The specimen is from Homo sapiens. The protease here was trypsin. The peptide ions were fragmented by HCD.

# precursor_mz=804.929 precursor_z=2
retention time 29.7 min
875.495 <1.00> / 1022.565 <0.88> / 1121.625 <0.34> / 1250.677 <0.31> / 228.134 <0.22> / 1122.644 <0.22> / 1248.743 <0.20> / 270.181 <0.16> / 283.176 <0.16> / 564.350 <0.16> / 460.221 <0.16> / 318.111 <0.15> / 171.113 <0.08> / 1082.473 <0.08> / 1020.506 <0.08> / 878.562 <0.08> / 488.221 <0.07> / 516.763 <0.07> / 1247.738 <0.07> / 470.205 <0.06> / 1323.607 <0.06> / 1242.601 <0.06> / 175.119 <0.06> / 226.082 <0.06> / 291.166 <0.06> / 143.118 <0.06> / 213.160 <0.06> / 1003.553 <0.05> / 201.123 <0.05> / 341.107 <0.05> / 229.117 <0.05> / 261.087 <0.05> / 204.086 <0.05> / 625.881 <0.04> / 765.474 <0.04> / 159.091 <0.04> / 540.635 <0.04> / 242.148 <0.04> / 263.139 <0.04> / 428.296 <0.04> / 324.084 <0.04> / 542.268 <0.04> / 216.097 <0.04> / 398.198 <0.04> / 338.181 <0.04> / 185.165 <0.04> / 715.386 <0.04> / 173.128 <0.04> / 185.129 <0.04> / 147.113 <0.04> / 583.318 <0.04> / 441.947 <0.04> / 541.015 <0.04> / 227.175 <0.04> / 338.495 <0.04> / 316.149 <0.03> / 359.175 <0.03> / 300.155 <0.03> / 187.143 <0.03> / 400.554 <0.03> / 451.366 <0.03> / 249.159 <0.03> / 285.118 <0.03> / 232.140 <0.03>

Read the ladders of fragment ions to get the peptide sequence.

The uncharged mass of the precursor at m/z 804.929 (2+) is 1607.843 Da.

From a start of water plus a proton (19.018), the y ions read from the C-terminal end:
y1 175.119: +156.101 = R
y2 338.181: +163.062 = Y
y4 564.350: +226.169 = maybe L/I + L/I
y ion 875.495: +311.145 = a stretch of undetermined residues
y ion 1022.565: +147.070 = F
y ion 1121.625: +99.060 = V
y ion 1250.677: +129.052 = E
Between the last y ion and the whole peptide (MH+): 358.17 = a stretch of undetermined residues

b series, N-terminal residue first, counted from a proton (1.007):
b2 171.113: +170.106 = a gap that could be A + V, or G + L/I
b3 228.134: +57.021 = G
b4 359.175: +131.041 = M
b5 488.221: +129.046 = E

Sequence with mass gaps: [gap 170.106]GMEVF[gap 311.145][gap 226.169]YR.

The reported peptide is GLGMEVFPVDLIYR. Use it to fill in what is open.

170.106 = GL (calculated 170.106)
311.145 = PVD (calculated 311.148)
226.169 = LI (calculated 226.168)
Whole peptide: calculated 1607.838 Da, measured 1607.843.

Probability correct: 99%
Peak assignments: 875.495 y7 | 1022.565 y8 | 1121.625 y9 | 1250.677 y10 | 228.134 b3 | 564.350 y4 | 460.221 a5 | 318.111 internal GME | 171.113 b2 | 488.221 b5 | 470.205 b5-H2O | 175.119 y1 | 143.118 a2 | 201.123 internal EV-CO | 229.117 internal EV | 338.181 y2 | 227.175 internal LI | 359.175 b4